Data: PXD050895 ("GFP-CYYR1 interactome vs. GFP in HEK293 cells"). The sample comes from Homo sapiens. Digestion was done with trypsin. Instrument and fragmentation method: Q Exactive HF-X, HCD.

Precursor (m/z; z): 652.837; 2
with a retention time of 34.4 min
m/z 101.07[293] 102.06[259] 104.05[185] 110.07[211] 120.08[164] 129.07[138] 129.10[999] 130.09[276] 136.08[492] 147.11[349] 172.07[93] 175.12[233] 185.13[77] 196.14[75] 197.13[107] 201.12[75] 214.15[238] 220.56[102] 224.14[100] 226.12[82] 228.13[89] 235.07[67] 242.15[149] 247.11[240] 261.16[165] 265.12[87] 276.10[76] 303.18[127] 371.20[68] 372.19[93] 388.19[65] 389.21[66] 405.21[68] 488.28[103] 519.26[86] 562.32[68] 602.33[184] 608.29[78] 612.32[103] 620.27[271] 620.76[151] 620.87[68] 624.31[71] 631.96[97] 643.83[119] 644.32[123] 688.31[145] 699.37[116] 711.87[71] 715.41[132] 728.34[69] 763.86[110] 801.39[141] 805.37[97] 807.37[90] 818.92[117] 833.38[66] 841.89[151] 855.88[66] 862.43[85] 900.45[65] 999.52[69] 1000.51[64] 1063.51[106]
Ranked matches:
- QLYVLGHEAM[Oxidation]K, 0.99
Modified residues: oxidation on M10
Elemental formula: C58H93N15O17S
Calculated mass: 1303.6595 Da
Matched intensity: 47%
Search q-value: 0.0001
From protein: Ubiquitin-like modifier-activating enzyme 1 (UBA1, P22314)
Residues: 58-68
Taxon: Homo sapiens
Order taken from the database: Q1-L2, G6-M10
Peak identities:
- 129.10: y1-H2O
- 136.08: immonium Y
- 147.11: y1
- 101.07: a1
- 130.09: y1-NH3
- 102.06: immonium E
- 214.15: a2
- 110.07: immonium H
- 104.05: immonium M
- 242.15: b2
- 688.31: y6
- 801.39: y7
- 644.32: precursor-NH3^2
- 643.83: precursor-H2O^2
- 224.14: b2-H2O
- 624.31: y6-CH4SO
- 999.52: y9-CH4SO
- 405.21: b3
- 388.19: b3-NH3